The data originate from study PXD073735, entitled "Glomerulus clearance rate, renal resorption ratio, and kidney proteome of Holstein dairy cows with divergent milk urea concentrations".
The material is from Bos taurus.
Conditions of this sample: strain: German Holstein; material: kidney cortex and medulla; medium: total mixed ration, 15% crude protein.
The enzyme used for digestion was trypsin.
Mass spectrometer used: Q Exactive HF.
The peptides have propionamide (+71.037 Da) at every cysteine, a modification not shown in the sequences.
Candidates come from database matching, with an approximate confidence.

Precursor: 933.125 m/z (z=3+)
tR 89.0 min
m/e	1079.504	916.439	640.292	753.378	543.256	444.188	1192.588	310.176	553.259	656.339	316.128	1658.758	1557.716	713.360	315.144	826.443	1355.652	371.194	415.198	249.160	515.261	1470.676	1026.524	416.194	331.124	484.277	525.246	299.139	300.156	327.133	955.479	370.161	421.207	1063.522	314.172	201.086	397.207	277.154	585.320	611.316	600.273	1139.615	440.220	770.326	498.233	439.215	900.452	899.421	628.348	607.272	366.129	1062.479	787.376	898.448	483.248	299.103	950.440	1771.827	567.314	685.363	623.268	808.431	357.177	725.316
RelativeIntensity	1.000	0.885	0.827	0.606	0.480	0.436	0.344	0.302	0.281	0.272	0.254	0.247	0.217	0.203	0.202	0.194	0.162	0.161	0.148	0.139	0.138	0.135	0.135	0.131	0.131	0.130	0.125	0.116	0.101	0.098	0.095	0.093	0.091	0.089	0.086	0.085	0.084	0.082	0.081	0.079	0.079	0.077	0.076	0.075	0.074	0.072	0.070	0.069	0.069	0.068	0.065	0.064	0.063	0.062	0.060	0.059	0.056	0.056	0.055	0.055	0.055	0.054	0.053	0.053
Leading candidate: GAWEVIGIEALTSDYLYYISNEYK (almost certain)
Elemental formula: C131H189N27O41
Matched intensity: 87%
Bond coverage: 20 of 23
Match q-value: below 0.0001
Organism: Bos taurus
Precursor neutral mass: 2796.353 Da
Order not fixed by the main ion series: G1-W3, Y23-K24
Labelled peaks:
ion	m/z
int EA	201.09
int YL-CO	249.16
int YL	277.15
int YY-CO	299.14
int GIE	300.16
y2+	310.18
int IEA	314.17
b3+	315.14
int WE	316.13
int YY	327.13
int SNE	331.12
int SDY	366.13
int GIEA	371.19
int WEV	415.20
a4+	416.19
y3-H2O+	421.21
y3+	439.22
int YLY	440.22
b4+	444.19
a5+	515.26
b5-H2O+	525.25
b5+	543.26
y4+	553.26
y5-NH3+	623.27
a6+	628.35
y5+	640.29
b6+	656.34
a7+	685.36
b7+	713.36
y6+	753.38
b8-H2O+	808.43
b8+	826.44
y7-NH3+	899.42
y7+	916.44
b9+	955.48
b10+	1026.52
y8-NH3+	1062.48
y8+	1079.50
b11+	1139.62
y9+	1192.59
y10+	1355.65
y11+	1470.68
y12+	1557.72
y13+	1658.76
y14+	1771.83